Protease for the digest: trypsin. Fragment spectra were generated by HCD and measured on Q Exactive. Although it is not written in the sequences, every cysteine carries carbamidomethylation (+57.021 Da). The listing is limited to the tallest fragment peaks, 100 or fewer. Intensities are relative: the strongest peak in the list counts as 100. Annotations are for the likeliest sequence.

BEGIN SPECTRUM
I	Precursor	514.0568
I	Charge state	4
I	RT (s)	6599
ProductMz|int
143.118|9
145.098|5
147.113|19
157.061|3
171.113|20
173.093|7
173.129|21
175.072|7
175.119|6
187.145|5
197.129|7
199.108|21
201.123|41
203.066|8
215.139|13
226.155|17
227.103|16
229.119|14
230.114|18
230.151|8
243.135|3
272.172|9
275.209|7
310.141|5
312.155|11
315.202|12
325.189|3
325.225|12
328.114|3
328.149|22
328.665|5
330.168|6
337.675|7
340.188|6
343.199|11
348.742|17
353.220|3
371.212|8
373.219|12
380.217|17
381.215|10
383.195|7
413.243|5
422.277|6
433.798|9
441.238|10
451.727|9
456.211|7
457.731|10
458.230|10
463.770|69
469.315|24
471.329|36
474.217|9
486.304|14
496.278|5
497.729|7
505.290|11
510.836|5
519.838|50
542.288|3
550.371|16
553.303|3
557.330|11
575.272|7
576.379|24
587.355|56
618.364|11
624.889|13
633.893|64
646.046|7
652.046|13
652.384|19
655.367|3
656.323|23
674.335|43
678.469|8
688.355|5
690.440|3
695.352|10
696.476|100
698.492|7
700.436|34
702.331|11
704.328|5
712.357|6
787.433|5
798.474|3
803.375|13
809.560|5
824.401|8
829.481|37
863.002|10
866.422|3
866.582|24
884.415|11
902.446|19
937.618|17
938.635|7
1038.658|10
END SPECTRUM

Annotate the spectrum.
y6 696.476; y12(2+) 633.893; y10(2+) 519.838; b6 674.335; b2 201.123; y4 471.329; y11(2+) 576.379; y8 866.582; y9(2+) 469.315; b6-18 656.323; a2 173.129; int GI 171.113; y18(3+) 13C 652.384; b8 902.446; y1 147.113; int TAG 230.114; int PK 226.155; y6(2+) 348.742; y9 937.618; int PKPVK 550.371; int ID 229.119; int LT 215.139; y18(3+) 652.046; y12-18(2+) 624.889; int KPV 325.225; y17(3+) 618.364; int ESI-18 312.155; int LTAG 343.199; y10 1038.658; y16(2+) 863.002; b4-17 441.238; int KEES 474.217; b8(2+) 451.727; y8(2+) 433.798; int GI-28 143.118; int TK 230.151; y2 275.209; b6(2+) 337.675; int TA 173.093; int PV 197.129; int ESI 330.168; int PKPV 422.277; int TA-28 145.098; int LT-28 187.145; y10-18(2+) 510.836; y7 809.560; b6-18(2+) 328.665; y13(2+) 690.440; y15(2+) 798.474

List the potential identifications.
- VTKEESIDLTAGIPKPVKK - good

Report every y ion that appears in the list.
y1, y2, y4, y6, y7, y8, y9, y10, y11, y12, y13, y15, y16, y17 and y18.

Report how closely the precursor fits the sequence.
Referenced to the computed m/z of 514.0530, the error is +7.3 ppm.